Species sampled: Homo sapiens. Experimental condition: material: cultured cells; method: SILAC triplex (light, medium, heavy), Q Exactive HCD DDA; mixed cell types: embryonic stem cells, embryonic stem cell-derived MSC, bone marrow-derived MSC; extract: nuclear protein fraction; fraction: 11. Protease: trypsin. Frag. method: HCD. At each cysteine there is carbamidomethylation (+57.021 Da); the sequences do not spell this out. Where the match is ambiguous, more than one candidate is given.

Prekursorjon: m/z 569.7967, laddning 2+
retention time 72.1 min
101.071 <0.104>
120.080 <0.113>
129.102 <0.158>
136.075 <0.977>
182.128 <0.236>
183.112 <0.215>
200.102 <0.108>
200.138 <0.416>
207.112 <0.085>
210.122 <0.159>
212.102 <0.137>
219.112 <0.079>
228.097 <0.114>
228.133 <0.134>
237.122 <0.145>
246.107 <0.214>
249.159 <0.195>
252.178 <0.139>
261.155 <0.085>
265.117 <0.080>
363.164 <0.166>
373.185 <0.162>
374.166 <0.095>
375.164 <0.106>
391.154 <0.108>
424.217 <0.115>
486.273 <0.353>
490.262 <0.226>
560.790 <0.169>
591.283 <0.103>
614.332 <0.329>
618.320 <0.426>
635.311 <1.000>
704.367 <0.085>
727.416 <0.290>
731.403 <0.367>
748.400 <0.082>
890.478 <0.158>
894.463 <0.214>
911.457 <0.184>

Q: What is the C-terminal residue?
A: The residue is lysine (K).

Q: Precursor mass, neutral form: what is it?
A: 1137.579 Da; that is (m/z − 1.00728) times 2.

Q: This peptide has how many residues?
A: The peptide has 9 residues.

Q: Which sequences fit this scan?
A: QVYIPNYNK
Reliability: 0.99
Other candidates: none

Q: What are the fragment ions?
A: 261.155 (y2) | 424.217 (y3) | 635.311 (y5) | 748.400 (y6) | 911.457 (y7) | 228.133 (b2) | 129.102 (y1-18) | 210.122 (b2-18) | 373.185 (b3-18) | 374.166 (b3-17) | 486.273 (b4-18) | 101.071 (a1) | 200.138 (a2) | 560.790 (parent-18^2) | 212.102 (internal PN) | 375.164 (internal PNY) | 136.075 (imm Y)

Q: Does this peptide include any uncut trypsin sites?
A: None were missed.

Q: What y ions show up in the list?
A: y2, y3, y5, y6 and y7.

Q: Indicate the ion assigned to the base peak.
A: The ion at m/z 635.311 is y5, corresponding to the last 5 residues (PNYNK), charge 1+.